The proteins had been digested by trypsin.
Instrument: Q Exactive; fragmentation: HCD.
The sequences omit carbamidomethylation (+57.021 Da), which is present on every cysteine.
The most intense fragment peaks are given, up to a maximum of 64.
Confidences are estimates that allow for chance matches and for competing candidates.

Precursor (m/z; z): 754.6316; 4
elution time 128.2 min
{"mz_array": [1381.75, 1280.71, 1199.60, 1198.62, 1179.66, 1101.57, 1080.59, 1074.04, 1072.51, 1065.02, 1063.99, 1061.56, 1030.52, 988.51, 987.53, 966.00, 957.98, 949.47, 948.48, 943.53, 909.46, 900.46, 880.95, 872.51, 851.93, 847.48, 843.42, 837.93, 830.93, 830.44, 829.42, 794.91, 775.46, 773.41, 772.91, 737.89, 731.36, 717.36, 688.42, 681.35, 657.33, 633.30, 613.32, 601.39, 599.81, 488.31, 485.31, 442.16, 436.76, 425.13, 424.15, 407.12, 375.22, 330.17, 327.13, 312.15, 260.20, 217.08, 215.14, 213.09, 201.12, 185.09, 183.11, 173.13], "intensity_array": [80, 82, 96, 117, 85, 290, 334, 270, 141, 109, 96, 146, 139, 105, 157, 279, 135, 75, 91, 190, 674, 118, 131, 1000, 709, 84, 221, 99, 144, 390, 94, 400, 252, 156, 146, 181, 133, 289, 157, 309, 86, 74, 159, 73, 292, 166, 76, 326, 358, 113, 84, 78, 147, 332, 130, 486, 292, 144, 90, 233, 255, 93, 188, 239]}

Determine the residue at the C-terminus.
K (lysine).

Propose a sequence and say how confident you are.
- KGVSIGGYGELHYINNPDNDPSSIIDLK 99%

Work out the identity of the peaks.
{"y8": 872.51, "b16++": 851.93, "y16++": 909.46, "b15++": 794.91, "y8++": 436.76, "PDND internal": 442.16, "b13++": 681.35, "b12++": 599.81, "y2": 260.20, "y10": 1101.57, "SI internal": 201.12, "y7": 775.46, "SI-CO internal": 173.13, "PD internal": 213.09, "SI-H2O internal": 183.11, "b14++": 737.89, "y4": 488.31, "PSSIID internal": 613.32, "y6": 688.42, "y9": 987.53, "y3": 375.22, "b11": 1061.56, "b20++": 1072.51, "b18++": 957.98, "NPD internal": 327.13, "b17++": 900.46, "b12": 1198.62, "b20-NH3++": 1063.99, "PS internal": 185.09, "b10": 948.48, "y12++": 657.33, "b5": 485.31, "y5": 601.39}

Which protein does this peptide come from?
Uncharacterized protein aq_1259 (aq_1259, O67300), residues 87 to 114.

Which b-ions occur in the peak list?
b5, b10, b11, b12, b13, b14, b15, b16, b17, b18 and b20.

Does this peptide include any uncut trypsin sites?
The enzyme failed to cut after K1, giving a count of 1.